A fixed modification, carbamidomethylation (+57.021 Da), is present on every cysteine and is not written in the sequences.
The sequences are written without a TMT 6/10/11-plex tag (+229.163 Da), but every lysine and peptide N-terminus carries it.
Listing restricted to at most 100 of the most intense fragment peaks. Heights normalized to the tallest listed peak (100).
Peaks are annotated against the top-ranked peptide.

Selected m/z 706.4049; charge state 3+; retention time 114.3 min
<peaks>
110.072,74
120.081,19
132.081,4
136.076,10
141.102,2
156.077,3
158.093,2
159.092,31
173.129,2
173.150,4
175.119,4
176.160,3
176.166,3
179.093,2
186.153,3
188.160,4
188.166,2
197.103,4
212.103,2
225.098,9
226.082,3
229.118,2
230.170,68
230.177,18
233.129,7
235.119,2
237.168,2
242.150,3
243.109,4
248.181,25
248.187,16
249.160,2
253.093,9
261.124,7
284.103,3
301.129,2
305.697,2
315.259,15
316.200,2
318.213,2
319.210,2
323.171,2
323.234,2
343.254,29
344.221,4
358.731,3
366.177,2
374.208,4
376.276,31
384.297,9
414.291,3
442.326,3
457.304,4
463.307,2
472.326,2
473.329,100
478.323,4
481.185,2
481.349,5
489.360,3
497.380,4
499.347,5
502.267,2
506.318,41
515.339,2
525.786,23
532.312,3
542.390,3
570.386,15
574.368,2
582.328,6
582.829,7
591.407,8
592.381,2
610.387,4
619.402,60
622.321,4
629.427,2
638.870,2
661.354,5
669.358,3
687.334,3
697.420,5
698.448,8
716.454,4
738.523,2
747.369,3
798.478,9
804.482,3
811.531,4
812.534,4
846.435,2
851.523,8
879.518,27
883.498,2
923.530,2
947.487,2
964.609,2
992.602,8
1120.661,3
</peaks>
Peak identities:
| m/z | ion |
|---|---|
| 110.072 | imm. H |
| 136.076 | imm. Y |
| 159.092 | imm. W |
| 197.103 | int SH-CO |
| 225.098 | int SH |
| 230.170 | tag ion |
| 233.129 | int PY-CO |
| 235.119 | int HP |
| 237.168 | y2 2+ |
| 242.150 | int LQ |
| 243.109 | int QN |
| 261.124 | int PY |
| 301.129 | int NW |
| 305.697 | y3 2+ |
| 315.259 | a1 |
| 343.254 | b1 |
| 374.208 | int YLP |
| 376.276 | y1 |
| 473.329 | y2 |
| 478.323 | a2 |
| 502.267 | int PYLQ |
| 506.318 | b2 |
| 591.407 | a3 |
| 592.381 | y3-H2O |
| 610.387 | y3 |
| 619.402 | b3 |
| 697.420 | y4 |
| 698.448 | b4-H2O |
| 716.454 | b4 |
| 851.523 | a5 |
| 879.518 | b5 |
| 883.498 | y5 |
| 964.609 | a6 |
| 992.602 | b6 |
| 1120.661 | b7 |
Best hit: IYLPYLQNWSHPK
Reliability: high
Other candidates: none
PTMs: only the fixed ones
Elemental formula: C97[13C]8H155N21[15N]2O23
Error: +2.5 ppm
Neutral mass: 2116.193 Da

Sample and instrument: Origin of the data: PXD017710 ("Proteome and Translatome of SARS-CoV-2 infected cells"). Organism: Homo sapiens. Sample conditions: run type: fraction series; material: cells; fraction: 8. The enzyme used for digestion was trypsin. Fragmentation by HCD; spectra measured on Q Exactive HF.